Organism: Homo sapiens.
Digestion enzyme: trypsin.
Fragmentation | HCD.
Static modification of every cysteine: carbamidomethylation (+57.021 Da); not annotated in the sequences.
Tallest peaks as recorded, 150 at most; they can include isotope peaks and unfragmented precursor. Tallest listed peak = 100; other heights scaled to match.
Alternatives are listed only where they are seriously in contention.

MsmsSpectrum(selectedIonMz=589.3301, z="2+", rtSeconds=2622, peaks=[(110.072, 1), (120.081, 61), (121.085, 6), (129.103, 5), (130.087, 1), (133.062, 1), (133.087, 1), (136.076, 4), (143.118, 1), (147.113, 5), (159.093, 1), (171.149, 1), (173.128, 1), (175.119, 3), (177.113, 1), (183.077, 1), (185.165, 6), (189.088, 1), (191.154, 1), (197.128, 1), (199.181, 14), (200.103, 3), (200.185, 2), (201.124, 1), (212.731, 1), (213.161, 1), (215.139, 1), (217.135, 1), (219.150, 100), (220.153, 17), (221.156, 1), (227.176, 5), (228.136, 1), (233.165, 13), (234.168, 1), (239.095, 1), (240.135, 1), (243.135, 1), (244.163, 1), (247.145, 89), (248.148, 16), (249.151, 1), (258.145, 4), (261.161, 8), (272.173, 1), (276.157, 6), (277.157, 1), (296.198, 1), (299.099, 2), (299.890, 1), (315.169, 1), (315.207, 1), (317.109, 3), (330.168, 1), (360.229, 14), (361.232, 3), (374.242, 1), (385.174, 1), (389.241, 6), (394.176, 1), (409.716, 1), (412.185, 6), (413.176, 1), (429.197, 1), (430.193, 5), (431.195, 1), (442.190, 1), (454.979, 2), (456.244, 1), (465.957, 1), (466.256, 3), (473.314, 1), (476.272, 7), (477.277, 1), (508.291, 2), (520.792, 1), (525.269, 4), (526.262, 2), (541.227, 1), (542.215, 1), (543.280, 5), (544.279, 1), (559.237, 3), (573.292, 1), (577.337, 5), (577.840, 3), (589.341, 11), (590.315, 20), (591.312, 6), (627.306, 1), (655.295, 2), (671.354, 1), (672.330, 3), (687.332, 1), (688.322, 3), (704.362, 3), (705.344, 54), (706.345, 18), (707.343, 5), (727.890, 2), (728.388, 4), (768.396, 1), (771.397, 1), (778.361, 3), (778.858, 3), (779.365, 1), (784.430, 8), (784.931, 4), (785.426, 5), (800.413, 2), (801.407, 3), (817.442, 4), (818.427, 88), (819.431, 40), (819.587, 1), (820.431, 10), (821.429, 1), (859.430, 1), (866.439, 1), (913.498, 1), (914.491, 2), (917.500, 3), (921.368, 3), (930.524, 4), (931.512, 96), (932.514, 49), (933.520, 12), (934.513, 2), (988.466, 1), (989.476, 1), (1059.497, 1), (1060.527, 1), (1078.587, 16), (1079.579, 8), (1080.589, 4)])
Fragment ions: 120.081 = F immonium, 121.085 = F immonium+i, 129.103 = y1-H2O, 130.087 = y1-NH3, 147.113 = y1, 173.128 = int. SL-CO, 199.181 = int. II-CO, 200.185 = int. II-CO+i, 201.124 = int. SL, 215.139 = int. LE-CO, 219.150 = a2, 220.153 = a2+i, 221.156 = a2+2i, 227.176 = int. II, 228.136 = int. IN, 233.165 = int. FI-CO, 234.168 = int. FI-CO+i, 243.135 = int. LE, 247.145 = b2, 248.148 = b2+i, 249.151 = b2+2i, 258.145 = y2-H2O, 261.161 = int. FI, 276.157 = y2, 299.099 = int. NN[+0.9840]S-H2O, 317.109 = int. NN[+0.9840]S, 330.168 = int. SLE, 360.229 = b3, 361.232 = b3+i, 374.242 = int. FII, 389.241 = y3, 409.716 = y7(2+), 430.193 = int. INN[+0.9840]S, 431.195 = int. INN[+0.9840]S+i, 456.244 = int. IINN[+0.9840], 466.256 = y8(2+), 473.314 = b4, 476.272 = y4, 477.277 = y4+i, 573.292 = y5-H2O, 687.332 = y6-H2O, 688.322 = y6-NH3, 705.344 = y6, 706.345 = y6+i, 707.343 = y6+2i, 800.413 = y7-H2O, 801.407 = y7-NH3, 818.427 = y7, 819.431 = y7+i, 820.431 = y7+2i, 821.429 = y7+3i, 913.498 = y8-H2O, 914.491 = y8-NH3, 931.512 = y8, 932.514 = y8+i, 933.520 = y8+2i, 1078.587 = y9
Sequence: VFIINN[+0.9840]SLEK
Estimated confidence: 55%
Other contenders: VFIIN[+0.9840]NSLEK 45%
Protein: Interleukin-22 receptor subunit alpha-2 (IL22RA2, Q969J5)
Position in protein: 205-214
Taxon: Homo sapiens